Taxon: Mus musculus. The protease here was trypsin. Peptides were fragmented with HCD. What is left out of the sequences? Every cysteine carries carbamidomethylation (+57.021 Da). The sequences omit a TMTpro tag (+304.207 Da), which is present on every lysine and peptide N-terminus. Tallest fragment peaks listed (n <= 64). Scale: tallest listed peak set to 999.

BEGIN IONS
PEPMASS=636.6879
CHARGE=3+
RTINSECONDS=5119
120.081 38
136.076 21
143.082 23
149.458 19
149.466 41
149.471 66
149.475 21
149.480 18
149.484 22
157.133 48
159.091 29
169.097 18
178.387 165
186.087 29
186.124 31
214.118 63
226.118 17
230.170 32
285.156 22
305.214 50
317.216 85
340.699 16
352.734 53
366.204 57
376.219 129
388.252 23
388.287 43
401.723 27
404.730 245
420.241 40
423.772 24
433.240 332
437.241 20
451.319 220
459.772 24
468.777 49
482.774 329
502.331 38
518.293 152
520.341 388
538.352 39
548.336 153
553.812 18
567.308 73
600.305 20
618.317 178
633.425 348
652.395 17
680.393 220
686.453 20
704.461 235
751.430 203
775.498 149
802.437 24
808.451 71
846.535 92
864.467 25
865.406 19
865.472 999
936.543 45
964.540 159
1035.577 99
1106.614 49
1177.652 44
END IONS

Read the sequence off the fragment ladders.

Precursor m/z 636.6879, charge 3+, neutral mass 1907.042 Da.

y fragments, read from the C-terminus, starting with one water and one proton (19.018):
y1 451.319: +432.301 = K(+304.21)
y2 618.317: +166.998 = S(+79.97)
y4 802.437: +184.120 = tentatively A + L/I, order unknown
From the last y ion to the whole peptide (MH+): 1105.61 = a stretch that the mass alone does not identify

b ladder as read from the N-terminus, with a proton (1.007) as the base:
b1 420.241: +419.234 = D with the terminal +304.21
b2 567.308: +147.067 = F
b3 680.393: +113.085 = L/I
b4 751.430: +71.037 = A
b5 808.451: +57.021 = G
b6 865.472: +57.021 = G
b7 964.540: +99.068 = V
b8 1035.577: +71.037 = A
b9 1106.614: +71.037 = A
b10 1177.652: +71.038 = A
Spacing between the final b ion and MH+ minus water: 712.39 = a stretch that the mass alone does not identify

Given the precursor mass, the b ion at 1177.652 and the y ion at 618.317 break bonds that are 113.09 apart: L/I

The matched peptide is DFLAGGVAAAIS[+79.9663]K, calculated mass 1907.041 Da. The masses do not tell L from I, so that choice is not read from the ladders.

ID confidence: near certain
Interpreted peaks:
- imm(F), 120.08
- internal-AA, 143.08
- internal-AGG, 186.09
- internal-GGV, 214.12
- internal-AGGV, 285.16
- intact tag, 305.21
- y3-H3PO4^2, 317.22
- y4-H3PO4^2, 352.73
- y3^2, 366.20
- y5-H3PO4^2, 388.25
- y4^2, 401.72
- b1, 420.24
- y6-H3PO4^2, 423.77
- y5^2, 437.24
- y1, 451.32
- y2-H3PO4, 520.34
- b2, 567.31
- y2-H2O, 600.31
- y2, 618.32
- y3-H3PO4, 633.43
- a3, 652.40
- b3, 680.39
- y4-H3PO4, 704.46
- b4, 751.43
- y5-H3PO4, 775.50
- y4, 802.44
- b5, 808.45
- y6-H3PO4, 846.54
- b6, 865.47
- a7, 936.54
- b7, 964.54
- b8, 1035.58
- b9, 1106.61
- b10, 1177.65